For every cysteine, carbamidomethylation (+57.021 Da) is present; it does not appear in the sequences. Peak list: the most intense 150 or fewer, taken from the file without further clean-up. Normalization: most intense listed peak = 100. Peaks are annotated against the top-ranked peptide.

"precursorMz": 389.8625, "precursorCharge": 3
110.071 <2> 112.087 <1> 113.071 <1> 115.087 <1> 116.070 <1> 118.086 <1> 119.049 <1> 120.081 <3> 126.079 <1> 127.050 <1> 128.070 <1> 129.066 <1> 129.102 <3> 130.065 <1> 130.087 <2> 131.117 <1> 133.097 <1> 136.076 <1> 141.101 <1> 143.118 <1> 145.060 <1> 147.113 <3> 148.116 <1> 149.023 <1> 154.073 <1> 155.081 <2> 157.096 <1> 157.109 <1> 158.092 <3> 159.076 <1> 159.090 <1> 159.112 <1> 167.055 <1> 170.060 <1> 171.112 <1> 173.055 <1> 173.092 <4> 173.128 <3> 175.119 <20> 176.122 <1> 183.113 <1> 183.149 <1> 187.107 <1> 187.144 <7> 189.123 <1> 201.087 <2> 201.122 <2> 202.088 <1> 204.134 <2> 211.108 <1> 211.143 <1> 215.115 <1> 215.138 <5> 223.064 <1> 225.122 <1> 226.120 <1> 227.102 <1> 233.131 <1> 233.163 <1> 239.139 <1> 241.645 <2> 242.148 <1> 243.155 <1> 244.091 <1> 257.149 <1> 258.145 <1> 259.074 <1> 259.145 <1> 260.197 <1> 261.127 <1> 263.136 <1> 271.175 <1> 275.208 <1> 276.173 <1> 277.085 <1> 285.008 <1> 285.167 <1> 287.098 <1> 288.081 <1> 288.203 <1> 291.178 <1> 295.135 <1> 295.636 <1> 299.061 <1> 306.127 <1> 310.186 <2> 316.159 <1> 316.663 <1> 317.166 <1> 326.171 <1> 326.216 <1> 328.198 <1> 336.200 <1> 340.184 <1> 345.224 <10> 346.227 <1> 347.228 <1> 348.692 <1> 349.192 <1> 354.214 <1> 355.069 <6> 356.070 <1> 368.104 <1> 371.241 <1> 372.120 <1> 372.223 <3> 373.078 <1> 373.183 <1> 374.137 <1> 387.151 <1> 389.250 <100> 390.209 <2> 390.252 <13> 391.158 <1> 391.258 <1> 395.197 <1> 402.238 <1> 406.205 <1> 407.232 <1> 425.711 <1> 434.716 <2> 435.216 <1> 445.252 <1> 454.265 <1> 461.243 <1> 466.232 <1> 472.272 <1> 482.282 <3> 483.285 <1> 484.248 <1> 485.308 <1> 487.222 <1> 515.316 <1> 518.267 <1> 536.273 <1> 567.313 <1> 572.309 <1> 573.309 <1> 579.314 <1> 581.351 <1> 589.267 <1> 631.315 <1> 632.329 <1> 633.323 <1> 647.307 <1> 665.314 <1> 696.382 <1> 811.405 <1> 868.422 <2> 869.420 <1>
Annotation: 110.071 imm H, 112.087 imm R-17, 157.109 y1-18, 158.092 y1-17, 173.092 a2, 175.119 y1, 176.122 y1 13C, 201.087 b2, 202.088 b2 13C, 233.131 y4-17^2+, 241.645 y4^2+, 242.148 y4^2+ 13C, 271.175 y2-17, 288.081 int GDD, 288.203 y2, 291.178 y5^2+, 328.198 y3-17, 345.224 y3, 346.227 y3 13C, 347.228 y3 13C2, 348.692 y6^2+, 349.192 y6^2+ 13C, 387.151 int VGDD, 406.205 y7^2+, 425.711 y8-18^2+, 434.716 y8^2+, 435.216 y8^2+ 13C, 482.282 y4, 483.285 y4 13C, 484.248 y9^2+, 581.351 y5, 696.382 y6, 811.405 y7, 868.422 y8, 869.420 y8 13C
Peptide: AEVGDDVHGLR - near certain
Molecular formula: C48H78N16O18; Calculated monoisotopic mass: 1166.5680 Da; Matched intensity: 24%; Measured neutral mass: 1166.566 Da

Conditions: Peptides were produced with trypsin as the protease. Precursors were fragmented using HCD; instrument: Q Exactive.